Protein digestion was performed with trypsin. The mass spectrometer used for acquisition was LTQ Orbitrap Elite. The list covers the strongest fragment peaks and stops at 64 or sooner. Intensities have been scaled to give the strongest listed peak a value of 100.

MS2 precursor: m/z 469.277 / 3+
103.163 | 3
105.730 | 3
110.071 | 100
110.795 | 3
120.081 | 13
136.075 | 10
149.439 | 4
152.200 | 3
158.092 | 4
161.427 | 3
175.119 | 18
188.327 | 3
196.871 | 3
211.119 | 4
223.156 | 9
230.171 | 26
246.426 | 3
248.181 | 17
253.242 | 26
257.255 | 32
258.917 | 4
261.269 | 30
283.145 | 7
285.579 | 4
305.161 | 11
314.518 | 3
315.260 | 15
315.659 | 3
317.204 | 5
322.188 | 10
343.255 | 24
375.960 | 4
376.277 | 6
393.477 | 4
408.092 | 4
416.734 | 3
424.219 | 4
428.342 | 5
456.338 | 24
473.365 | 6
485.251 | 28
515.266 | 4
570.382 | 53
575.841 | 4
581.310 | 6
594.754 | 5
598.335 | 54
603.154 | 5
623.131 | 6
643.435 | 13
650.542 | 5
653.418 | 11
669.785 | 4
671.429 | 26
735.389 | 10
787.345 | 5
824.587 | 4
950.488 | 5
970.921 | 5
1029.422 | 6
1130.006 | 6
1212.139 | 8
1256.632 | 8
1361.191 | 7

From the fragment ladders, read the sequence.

The precursor ion (m/z 469.277, charge 3+) has a neutral mass of 1404.809 Da.

Here is the y series, read from the C-terminus and starting from water plus a proton (19.018):
y1 175.119: +156.101 = R
y2 322.188: +147.069 = F
y3 485.251: +163.063 = Y
y4 598.335: +113.084 = L/I
y5 735.389: +137.054 = H
y7 950.488: +215.099 = a gap that fits N + T, or Q + S (order open)
MH+ exceeds the last y ion by 455.33, corresponding to possibly L/I + L/I, after taking off the terminal +229.16

In the b series, reading runs from the N-terminus and begins at a proton (1.007):
b1 343.255: +342.248 = L/I with the terminal +229.16
b2 456.338: +113.083 = L/I
b3 570.382: +114.044 = N
b4 671.429: +101.047 = T

The match is the peptide [TMT6plex]-ILNTHIYFR. Its calculated mass is 1404.808 Da. Caveat: nothing in these steps tells L from I.

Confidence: very strong
Peak labels: {"110.07": "imm. H", "120.08": "imm. F", "136.08": "imm. Y", "158.09": "y1-NH3", "175.12": "y1", "230.17": "whole tag", "305.16": "y2-NH3", "315.26": "a1", "322.19": "y2", "343.26": "b1", "428.34": "a2", "456.34": "b2", "485.25": "y3", "570.38": "b3", "581.31": "y4-NH3", "598.34": "y4", "643.44": "a4", "653.42": "b4-H2O", "671.43": "b4", "735.39": "y5", "950.49": "y7"}